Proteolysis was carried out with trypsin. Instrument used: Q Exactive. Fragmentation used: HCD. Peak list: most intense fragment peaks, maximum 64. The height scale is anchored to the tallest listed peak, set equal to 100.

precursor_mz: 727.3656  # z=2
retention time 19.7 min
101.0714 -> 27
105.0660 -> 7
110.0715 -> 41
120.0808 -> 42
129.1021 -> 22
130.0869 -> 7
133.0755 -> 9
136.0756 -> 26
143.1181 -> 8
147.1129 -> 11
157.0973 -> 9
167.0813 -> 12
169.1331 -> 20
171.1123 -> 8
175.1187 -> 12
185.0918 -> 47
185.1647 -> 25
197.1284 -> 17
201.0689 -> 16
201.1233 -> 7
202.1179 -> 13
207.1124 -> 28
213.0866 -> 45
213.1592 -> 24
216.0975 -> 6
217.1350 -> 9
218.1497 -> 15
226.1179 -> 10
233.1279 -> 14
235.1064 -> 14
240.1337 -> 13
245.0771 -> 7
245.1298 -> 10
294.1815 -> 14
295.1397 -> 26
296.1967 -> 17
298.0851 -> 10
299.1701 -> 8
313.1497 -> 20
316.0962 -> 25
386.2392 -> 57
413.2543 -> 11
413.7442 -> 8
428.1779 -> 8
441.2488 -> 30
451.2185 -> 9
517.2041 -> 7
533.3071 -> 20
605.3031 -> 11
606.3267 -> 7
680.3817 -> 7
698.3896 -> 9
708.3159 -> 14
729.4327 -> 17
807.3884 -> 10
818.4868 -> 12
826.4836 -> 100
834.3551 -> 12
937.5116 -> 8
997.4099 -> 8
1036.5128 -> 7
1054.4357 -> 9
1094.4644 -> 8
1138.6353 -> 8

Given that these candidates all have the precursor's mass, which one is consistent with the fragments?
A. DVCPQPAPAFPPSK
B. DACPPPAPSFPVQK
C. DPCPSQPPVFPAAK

C (DPCPSQPPVFPAAK). Matched b and y fragment ions: 1 for A, 1 for B and 10 for C.

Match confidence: 99%
Fragment assignments:
147.1129: y1
218.1497: y2
386.2392: y4
533.3071: y5
729.4327: y7
826.4836: y8
413.7442: y8^2
1138.6353: y11
213.0866: b2
316.0962: b3
129.1021: y1-H2O
130.0869: y1-NH3
201.1233: y2-NH3
937.5116: y9-NH3
298.0851: b3-H2O
185.0918: a2
240.1337: PAA internal
294.1815: PPV internal
295.1397: PSQ-H2O internal
313.1497: PSQ internal
441.2488: PPVF internal
606.3267: PSQPPV internal
101.0714: imm. Q
120.0808: imm. F